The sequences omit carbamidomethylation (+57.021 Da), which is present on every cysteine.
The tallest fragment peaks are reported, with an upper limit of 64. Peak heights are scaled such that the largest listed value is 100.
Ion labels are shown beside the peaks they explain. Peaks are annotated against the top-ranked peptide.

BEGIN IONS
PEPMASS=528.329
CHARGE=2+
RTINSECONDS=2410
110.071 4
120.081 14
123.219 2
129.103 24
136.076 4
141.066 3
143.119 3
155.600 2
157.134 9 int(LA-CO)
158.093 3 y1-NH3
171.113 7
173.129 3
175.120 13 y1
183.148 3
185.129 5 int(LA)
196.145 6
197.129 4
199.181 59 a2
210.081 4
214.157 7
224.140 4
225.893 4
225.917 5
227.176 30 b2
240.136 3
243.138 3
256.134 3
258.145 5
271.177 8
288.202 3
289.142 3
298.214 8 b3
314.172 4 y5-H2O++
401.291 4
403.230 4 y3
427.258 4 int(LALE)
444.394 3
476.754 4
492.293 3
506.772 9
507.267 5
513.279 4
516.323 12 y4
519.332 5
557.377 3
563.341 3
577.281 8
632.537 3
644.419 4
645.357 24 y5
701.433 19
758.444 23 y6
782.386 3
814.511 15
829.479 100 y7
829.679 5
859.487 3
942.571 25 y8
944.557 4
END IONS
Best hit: ILALELVER
P(correct): 0.99
Elemental formula: C48H86N12O14 | Cleavages seen: 7 of 8 | Order taken from the database: V7-E8

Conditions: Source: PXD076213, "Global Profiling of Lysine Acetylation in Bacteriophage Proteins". Protease for the digest: trypsin. Acquisition details: instrument Q Exactive HF, fragmentation HCD.